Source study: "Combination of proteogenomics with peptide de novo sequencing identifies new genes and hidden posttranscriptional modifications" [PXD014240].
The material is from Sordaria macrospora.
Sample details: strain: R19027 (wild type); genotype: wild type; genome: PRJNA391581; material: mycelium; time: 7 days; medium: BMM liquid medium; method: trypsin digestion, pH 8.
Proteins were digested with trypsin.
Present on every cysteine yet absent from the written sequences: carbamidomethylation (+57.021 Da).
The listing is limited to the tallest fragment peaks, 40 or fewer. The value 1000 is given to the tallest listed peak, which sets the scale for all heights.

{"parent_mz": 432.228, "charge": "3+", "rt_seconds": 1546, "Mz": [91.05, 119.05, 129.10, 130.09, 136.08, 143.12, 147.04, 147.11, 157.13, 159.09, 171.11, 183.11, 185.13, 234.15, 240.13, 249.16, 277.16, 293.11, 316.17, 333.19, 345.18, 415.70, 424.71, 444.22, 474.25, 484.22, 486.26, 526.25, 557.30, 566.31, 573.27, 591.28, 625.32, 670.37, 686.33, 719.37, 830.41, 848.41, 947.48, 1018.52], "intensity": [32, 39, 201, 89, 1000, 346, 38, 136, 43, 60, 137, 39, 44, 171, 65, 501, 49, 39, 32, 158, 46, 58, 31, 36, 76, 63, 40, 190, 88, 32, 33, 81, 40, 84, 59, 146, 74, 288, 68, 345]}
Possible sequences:
#1 YIAVEKEEWK (99%)
Theoretical neutral mass: 1293.6605 Da | Matched intensity: 80% | Backbone bonds with an ion: 8 of 9 | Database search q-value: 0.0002 | Species: Sordaria macrospora | Termini: one end was not made by the enzyme | Residues the ladder does not order: none
Fragment matches:
mz,ion
136.08,Y immonium
249.16,a2
143.12,internal AV-CO
1018.52,y8
848.41,y6
129.10,y1-H2O
333.19,y2
719.37,y5
171.11,internal AV
147.11,y1
130.09,y1-NH3
591.28,y4
474.25,y7(2+)
830.41,y6-H2O
947.48,y7
159.09,W immonium
415.70,y6-H2O(2+)
277.16,b2
185.13,internal IA
157.13,internal IA-CO
486.26,internal VEKE
444.22,y3-H2O
573.27,y4-H2O
316.17,y2-NH3
566.31,y9(2+)
424.71,y6(2+)